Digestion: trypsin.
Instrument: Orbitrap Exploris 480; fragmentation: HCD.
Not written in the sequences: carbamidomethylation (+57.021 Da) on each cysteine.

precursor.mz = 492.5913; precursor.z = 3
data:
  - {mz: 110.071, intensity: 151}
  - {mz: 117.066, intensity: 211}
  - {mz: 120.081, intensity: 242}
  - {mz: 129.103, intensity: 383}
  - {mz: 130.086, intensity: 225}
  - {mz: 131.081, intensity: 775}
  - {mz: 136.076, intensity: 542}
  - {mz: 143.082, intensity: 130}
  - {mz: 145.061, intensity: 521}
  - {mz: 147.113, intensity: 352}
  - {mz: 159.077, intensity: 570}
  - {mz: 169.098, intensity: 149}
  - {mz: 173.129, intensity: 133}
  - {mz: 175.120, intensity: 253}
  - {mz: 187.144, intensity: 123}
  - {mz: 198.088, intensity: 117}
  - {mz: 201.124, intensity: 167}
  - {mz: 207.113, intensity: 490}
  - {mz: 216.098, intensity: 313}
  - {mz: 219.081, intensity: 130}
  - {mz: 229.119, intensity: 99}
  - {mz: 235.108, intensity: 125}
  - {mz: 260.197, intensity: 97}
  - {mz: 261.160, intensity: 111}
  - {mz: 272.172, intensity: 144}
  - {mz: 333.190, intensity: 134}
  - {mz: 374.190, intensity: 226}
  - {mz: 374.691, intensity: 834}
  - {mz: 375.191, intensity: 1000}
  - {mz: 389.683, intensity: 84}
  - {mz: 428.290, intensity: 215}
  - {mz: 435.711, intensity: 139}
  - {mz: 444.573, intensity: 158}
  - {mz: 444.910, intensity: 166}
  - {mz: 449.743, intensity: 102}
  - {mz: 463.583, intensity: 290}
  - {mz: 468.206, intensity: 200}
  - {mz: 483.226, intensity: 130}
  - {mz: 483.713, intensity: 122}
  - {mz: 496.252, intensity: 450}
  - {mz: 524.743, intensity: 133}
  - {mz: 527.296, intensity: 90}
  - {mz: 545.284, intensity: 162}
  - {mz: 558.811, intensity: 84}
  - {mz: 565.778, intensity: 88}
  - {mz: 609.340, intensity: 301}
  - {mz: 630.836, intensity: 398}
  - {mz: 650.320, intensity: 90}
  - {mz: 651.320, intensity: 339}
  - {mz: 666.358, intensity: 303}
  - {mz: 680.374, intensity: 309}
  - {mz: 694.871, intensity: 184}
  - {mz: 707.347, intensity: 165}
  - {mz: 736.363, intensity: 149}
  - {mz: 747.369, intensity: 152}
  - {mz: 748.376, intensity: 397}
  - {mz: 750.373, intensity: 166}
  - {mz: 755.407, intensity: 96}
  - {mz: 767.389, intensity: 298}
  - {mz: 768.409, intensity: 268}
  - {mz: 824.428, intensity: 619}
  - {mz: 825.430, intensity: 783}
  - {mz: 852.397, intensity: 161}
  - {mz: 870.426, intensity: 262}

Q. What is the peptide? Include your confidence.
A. SGAGSHATHELPAIK, 99%

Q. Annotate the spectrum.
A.
110.071 imm(H)
117.066 a2
129.103 y1-H2O
130.086 y1-NH3
145.061 b2
147.113 y1
198.088 b3-H2O
216.098 b3
260.197 y2
428.290 y4
444.573 y13+++
444.910 y13+++ isotope
463.583 y14+++
468.206 b10++
524.743 b11++
558.811 y10++
630.836 y12++
666.358 y13++
694.871 y14++
Probably co-isolated: SAGSALYASR (2+, m/z 491.75): b2 159.077, y1 175.120, y3 333.190, y4 496.252, y6 680.374, y8 824.428